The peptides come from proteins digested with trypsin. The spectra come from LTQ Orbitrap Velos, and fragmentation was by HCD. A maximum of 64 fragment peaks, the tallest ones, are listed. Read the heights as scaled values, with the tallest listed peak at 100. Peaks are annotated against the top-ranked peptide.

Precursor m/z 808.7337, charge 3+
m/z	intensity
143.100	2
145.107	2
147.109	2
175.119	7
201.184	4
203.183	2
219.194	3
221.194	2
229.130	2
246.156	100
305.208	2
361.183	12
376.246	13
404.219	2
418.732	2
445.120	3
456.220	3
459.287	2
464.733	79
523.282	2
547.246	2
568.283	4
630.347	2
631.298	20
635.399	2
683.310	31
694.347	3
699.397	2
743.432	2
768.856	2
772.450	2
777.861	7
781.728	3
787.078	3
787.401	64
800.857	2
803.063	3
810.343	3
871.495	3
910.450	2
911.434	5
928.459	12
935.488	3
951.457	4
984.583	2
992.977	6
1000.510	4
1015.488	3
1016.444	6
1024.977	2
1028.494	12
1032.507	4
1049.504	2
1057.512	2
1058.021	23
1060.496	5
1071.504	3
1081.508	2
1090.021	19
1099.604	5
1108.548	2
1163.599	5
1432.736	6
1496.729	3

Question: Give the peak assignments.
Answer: 175.12 y1 +R | 246.16 y2 +A | 361.18 y3 +D | 547.25 y5 +AD | 928.46 y8 +PQR | 464.73 y8^2+ | 631.30 y11^2+ +FAD | 951.46 y17^2+ | 1024.98 y18^2+ +M[+15.9949] | 376.25 b1 +[+304.2054]-A | 523.28 b2 +M[+15.9949] | 694.35 b4 +GN | 935.49 b6 +LQ | 1163.60 b8 +ID | 1496.73 b11 +FAD | 1032.51 b16^2+ | 1090.02 b17^2+ +D | 229.13 y2-NH3 | 910.45 y8-H2O | 911.43 y8-NH3 | 456.22 y8-NH3^2+ | 992.98 y18-CH4SO^2+ | 459.29 b2-CH4SO | 630.35 b4-CH4SO | 743.43 b5-CH4SO | 871.50 b6-CH4SO | 984.58 b7-CH4SO | 1099.60 b8-CH4SO | 1432.74 b11-CH4SO | 1081.51 b17-NH3^2+ | 787.40 precursor-CH4SO^3+ | 803.06 precursor-NH3^3+ | 568.28 int PQRAD | 683.31 int PQRADD | 305.21 cleaved tag

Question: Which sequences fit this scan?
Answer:
1. [+304.2054]-AM[+15.9949]GNLQIDFADPQRADDAR | very high

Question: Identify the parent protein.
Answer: Guanine nucleotide-binding protein G(i) subunit alpha-2 (Gnai2, P04897, Rattus norvegicus), residues 87 to 105.